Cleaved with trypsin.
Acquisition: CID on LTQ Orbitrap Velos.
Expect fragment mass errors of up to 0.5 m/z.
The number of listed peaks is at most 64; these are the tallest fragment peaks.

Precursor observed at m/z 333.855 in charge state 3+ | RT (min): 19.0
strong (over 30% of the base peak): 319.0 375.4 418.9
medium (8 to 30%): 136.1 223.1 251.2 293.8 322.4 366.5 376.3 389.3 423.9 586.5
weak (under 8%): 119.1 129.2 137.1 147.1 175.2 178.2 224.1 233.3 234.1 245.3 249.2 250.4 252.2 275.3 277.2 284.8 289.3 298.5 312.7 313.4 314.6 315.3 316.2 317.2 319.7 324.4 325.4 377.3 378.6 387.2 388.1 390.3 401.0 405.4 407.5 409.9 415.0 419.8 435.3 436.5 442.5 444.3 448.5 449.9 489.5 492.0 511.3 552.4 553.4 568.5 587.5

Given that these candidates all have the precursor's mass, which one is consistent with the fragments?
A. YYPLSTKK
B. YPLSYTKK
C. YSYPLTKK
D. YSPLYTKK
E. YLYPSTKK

Option C: YSYPLTKK. Looking at matched b and y ions, we get 5 for A, 5 for B, 11 for C, 6 for D and 5 for E.

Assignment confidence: confident
Annotation: 136.1 [Y immonium], 147.1 [y1], 223.1 [a2], 251.2 [b2], 293.8 [y5 2+], 312.7 [b5 2+], 366.5 [y6-H2O 2+], 375.4 [y6 2+], 376.3 [y3], 377.3 [y3 13C], 418.9 [y7 2+], 489.5 [y4], 511.3 [b4], 586.5 [y5], 587.5 [y5 13C]